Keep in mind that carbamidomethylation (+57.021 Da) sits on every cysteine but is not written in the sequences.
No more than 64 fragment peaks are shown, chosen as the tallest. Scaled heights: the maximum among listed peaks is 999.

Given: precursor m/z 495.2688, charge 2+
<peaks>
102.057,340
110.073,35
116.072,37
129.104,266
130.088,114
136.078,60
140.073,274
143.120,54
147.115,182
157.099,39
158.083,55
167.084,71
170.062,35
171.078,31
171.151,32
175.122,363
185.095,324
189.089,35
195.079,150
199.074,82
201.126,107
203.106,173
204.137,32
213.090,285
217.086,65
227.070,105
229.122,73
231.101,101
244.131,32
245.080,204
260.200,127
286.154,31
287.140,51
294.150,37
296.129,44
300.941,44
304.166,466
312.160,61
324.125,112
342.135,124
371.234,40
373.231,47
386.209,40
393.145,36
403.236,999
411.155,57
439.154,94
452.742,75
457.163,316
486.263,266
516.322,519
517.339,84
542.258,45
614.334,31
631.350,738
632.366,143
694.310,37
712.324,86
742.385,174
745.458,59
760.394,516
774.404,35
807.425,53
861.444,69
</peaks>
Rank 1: EDIDKELK
ID confidence: 99%
Chemical formula: C42H72N10O17
Calculated monoisotopic mass: 988.5077 Da
Mass error: +15.5 ppm
Intensity explained: 23%
Cleavages seen: 5 of 7
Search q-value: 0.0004
Stretches of unproven order: E1-D2, K5-E6
Fragment matches: 147.12 -> y1, 260.20 -> y2, 517.34 -> y4, 632.37 -> y5, 745.46 -> y6, 373.23 -> y6^2, 245.08 -> b2, 129.10 -> y1-18, 130.09 -> y1-17, 371.23 -> y3-18, 227.07 -> b2-18, 712.32 -> b6-18, 102.06 -> a1, 217.09 -> a2, 486.26 -> precursor-18^2

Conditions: Sample details: material: bacterial cells; medium: meat simulation medium; time: exponential growth phase. Cleaved with trypsin. Data were collected with HCD fragmentation on Q Exactive HF-X.